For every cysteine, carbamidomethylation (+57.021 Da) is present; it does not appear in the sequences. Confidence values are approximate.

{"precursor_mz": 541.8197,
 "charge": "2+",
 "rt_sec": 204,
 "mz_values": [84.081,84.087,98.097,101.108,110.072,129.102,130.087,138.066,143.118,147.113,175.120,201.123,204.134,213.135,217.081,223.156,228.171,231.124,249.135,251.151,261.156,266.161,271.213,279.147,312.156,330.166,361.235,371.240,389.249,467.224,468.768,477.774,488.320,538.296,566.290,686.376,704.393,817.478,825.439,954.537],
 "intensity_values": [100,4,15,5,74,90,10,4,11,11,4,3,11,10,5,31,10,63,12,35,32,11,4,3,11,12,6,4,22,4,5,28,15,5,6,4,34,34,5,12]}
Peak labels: {"y1 +K": 147.11, "y2 +G": 204.13, "y3 +G": 261.16, "y4 +K": 389.25, "y5 +V": 488.32, "y7 +SE": 704.39, "y8 +L": 817.48, "y9 +H": 954.54, "y9²⁺": 477.77, "b2 +KH": 266.16, "b9²⁺": 468.77, "y1-H2O": 129.10, "y1-NH3": 130.09, "y4-H2O": 371.24, "b2-NH3": 249.14, "b3-H2O": 361.24, "a1": 101.11, "internal LS": 201.12, "internal SE": 217.08, "internal HL-CO": 223.16, "internal VK": 228.17, "internal HL": 251.15, "internal LSE-H2O": 312.16, "internal LSE": 330.17, "internal HLSE": 467.22, "K-NH3 immonium": 84.08, "H immonium": 110.07}
Rank 1: KHLSEVKGGK
Reliability: 99%
Also possible: -
Chemical formula: C47H83N15O14 | Theoretical neutral mass: 1081.6244 Da | Error: +0.4 ppm | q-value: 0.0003 | Measured neutral mass: 1081.625 Da | Residues whose order the peaks leave open: S4-E5

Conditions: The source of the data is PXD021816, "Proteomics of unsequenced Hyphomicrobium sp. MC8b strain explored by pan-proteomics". Organism(s): Hyphomicrobium sp. MC8b. Cell pellets lysed in LDS buffer with bead beating; short SDS-PAGE, single gel band in-gel trypsin digestion; nanoLC C18 90-min gradient on Q Exactive HF, Top20 data-dependent HCD, label-free quantification. Conditions of this sample: strain: MC8b; material: cells; medium: mineral minimal medium; time: exponential phase; genome: PRJEB40967. The protease here was trypsin. Run on Q Exactive HF.